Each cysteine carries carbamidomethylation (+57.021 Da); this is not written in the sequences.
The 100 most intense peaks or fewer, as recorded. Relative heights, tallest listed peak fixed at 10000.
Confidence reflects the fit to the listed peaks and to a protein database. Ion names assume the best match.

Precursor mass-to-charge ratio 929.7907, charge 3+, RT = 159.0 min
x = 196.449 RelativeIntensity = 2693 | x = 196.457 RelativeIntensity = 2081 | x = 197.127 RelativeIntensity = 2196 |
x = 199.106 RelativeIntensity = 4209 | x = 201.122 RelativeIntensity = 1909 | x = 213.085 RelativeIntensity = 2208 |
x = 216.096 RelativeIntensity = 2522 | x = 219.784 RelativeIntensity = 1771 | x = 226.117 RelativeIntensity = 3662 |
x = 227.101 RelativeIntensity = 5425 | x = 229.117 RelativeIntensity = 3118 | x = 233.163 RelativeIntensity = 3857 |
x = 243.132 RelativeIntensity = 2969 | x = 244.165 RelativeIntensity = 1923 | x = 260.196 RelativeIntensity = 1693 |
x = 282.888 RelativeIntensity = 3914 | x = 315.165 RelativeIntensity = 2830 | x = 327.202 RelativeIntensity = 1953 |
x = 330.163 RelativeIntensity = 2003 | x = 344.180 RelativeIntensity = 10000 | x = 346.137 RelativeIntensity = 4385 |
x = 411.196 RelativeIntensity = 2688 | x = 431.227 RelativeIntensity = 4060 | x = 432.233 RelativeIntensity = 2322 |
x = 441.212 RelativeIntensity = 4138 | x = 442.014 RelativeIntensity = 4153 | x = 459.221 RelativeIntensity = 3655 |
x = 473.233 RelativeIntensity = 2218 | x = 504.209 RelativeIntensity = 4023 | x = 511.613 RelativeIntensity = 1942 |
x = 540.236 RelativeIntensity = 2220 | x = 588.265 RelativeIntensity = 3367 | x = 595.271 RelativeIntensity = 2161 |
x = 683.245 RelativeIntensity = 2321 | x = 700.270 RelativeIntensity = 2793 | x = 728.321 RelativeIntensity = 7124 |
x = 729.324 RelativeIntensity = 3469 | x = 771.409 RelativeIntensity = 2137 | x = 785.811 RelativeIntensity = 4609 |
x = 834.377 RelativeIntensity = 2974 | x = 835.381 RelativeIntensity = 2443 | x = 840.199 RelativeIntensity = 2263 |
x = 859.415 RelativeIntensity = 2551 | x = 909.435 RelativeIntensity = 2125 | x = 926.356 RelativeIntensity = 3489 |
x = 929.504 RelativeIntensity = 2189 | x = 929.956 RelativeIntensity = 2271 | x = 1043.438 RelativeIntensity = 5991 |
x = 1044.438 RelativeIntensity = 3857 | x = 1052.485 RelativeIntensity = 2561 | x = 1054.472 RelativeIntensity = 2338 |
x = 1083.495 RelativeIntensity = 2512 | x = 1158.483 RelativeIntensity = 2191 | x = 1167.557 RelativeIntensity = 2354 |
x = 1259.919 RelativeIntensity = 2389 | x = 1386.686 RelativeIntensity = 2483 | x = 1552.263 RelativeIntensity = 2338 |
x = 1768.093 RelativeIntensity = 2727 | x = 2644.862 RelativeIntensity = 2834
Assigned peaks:
344.180: y3 +PEV
504.209: y4 +C
1043.438: y9
346.137: b3 +(-17.03)-QFS
459.221: b4 +L
588.265: b5 +E
859.415: b8 +TGI
229.117: y2-H2O
441.212: b4-H2O
728.321: b7-H2O
431.227: a4
327.202: internal NIV
330.163: internal SLE
411.196: internal PQNA
540.236: internal PQNAE
700.270: internal PQNAEC
432.233: a4 M+1
729.324: b7-H2O M+1
1044.438: y9 M+1
Best candidate: (-17.03)-QFSLETGILADNIVFLPQNAECPEV (highly likely, 90%)
Modified residues: cyclisation to pyroglutamate on the N-terminus
Chemical formula: C125H191N29O41S
Measured neutral mass: 2786.350 Da

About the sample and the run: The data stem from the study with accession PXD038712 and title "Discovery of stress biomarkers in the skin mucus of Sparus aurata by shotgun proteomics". The sample was sourced from Sparus aurata. The sample: material: skin mucus; treatment: hypoxia. The peptides result from digestion with trypsin. MS instrument: Q Exactive.